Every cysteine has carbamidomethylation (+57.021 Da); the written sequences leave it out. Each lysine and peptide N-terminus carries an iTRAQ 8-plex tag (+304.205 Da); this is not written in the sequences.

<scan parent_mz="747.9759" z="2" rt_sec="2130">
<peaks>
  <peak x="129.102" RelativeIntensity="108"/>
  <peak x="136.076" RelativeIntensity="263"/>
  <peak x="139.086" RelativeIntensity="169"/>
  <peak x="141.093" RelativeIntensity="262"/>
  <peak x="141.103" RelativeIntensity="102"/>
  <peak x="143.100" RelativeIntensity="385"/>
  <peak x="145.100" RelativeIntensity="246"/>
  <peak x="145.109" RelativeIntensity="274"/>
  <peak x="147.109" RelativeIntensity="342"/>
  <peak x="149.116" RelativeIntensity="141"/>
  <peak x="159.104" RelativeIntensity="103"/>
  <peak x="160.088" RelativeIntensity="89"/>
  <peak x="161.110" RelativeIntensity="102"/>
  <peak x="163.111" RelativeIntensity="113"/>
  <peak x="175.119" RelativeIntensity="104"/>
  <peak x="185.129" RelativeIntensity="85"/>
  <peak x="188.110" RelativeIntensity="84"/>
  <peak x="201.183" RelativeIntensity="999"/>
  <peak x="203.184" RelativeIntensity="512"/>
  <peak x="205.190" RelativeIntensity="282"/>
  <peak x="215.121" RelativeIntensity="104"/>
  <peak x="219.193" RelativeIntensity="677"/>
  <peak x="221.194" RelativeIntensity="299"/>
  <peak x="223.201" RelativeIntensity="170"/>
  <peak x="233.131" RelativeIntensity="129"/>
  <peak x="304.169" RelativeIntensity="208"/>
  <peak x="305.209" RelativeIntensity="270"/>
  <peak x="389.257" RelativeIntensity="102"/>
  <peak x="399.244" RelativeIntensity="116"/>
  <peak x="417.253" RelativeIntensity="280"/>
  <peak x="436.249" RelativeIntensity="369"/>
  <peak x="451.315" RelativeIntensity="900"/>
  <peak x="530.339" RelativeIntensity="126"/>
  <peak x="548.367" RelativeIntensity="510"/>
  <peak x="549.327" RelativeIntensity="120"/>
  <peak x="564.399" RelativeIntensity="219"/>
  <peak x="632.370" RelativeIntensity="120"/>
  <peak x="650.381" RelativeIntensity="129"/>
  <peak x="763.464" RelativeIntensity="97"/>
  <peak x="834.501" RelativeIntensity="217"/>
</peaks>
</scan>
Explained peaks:
intact tag 305.209
b1 436.249
y1 451.315
y2 548.367
b3-H2O 632.370
b3 650.381
b4 763.464
b5 834.501
Putative peptide: MLTIALPK (prob. 99%)
Calculated monoisotopic mass: 1493.9465 Da
Intensity explained: 26%
Cleavages seen: 6 of 7
Taxon: Microcystis aeruginosa
Order not fixed by the main ion series: L2-T3

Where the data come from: Origin (species): Microcystis aeruginosa. Experimental condition: strain: FACHB-905; material: cells; medium: BG-11 with varied phosphorus; time: 7 days; mixed conditions: phosphorus 5.4 mg/L (2 replicates), 0.054 mg/L (3 replicates), 0 mg/L (3 replicates); fraction: SCX fraction 6. Protease: trypsin. Fragmentation by HCD; spectra measured on Q Exactive HF.